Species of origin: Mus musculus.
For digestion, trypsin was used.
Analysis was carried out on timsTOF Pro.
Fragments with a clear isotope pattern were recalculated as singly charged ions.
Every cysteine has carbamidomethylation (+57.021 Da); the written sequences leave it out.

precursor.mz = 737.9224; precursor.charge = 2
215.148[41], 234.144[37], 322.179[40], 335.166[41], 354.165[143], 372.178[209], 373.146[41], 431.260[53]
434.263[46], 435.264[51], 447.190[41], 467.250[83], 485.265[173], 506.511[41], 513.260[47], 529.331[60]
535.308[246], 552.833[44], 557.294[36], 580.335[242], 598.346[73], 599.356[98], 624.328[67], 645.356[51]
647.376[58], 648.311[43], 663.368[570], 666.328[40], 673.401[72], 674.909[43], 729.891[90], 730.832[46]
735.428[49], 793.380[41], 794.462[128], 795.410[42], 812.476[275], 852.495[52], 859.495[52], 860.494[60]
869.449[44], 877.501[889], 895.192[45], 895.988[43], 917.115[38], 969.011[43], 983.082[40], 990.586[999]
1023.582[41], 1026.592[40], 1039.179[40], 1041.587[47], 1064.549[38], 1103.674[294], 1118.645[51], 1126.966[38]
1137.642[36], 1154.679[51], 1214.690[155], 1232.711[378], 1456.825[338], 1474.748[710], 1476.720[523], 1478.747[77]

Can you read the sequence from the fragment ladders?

With a charge of 2+, the precursor at m/z 737.9224 amounts to 1473.830 Da as a neutral molecule.

Reading the y ions from the C-terminus, with water plus a proton (19.018) as the start:
y2 234.144: +215.126 = a gap that fits K + S (order open)
y4 434.263: +200.119 = a gap that fits L/I + S, or T + V (order open)
y5 535.308: +101.045 = T
y6 663.368: +128.060 = Q
y 877.501: +214.133 = a gap that fits L/I + T (order open)
y 990.586: +113.085 = L/I
y 1103.674: +113.088 = L/I
y 1232.711: +129.037 = E
Last y ion to MH+: 242.13 = a gap that fits E + L/I, or K + N (order open)

From a start of one proton (1.007), the b ions read from the N-terminal end:
b 372.178: +371.171 = an unassigned stretch
b 485.265: +113.087 = L/I
b 598.346: +113.081 = L/I
b 812.476: +214.130 = a gap that fits L/I + T (order open)
b 1041.587: +229.111 = a gap that fits Q + T (order open)
b 1154.679: +113.092 = L/I
(MH+ - H2O) less the final b ion: 302.15 = an unassigned stretch

Joining the ladders at b 1154.679 and y 234.144: 87.02 = S

Result: [242.13 Da]ELL[214.130 Da]QTLS[215.126 Da], incomplete where a mass is shown. I and L are not distinguished.

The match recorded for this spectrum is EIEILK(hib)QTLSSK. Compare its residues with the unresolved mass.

EI accounts for the 242.13 gap (calc. 242.127).
K(hib) accounts for the 214.130 gap (calc. 214.132).
SK accounts for the 215.126 gap (calc. 215.127).
Peptide mass: 1473.829 Da (calculated).

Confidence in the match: 90%
Annotated peaks: y2+ (234.144), b3-H2O+ (354.165), b3+ (372.178), y4+ (434.263), b4-H2O+ (467.250), b4+ (485.265), y5+ (535.308), b5-H2O+ (580.335), b5+ (598.346), y6-H2O+ (645.356), y6+ (663.368), y11++ (673.401), b6-H2O+ (794.462), b6+ (812.476), y7-H2O+ (859.495), y7+ (877.501), y8+ (990.586), b8-H2O+ (1023.582), b8+ (1041.587), y9+ (1103.674), b9-NH3+ (1137.642), b9+ (1154.679), y10-H2O+ (1214.690), y10+ (1232.711)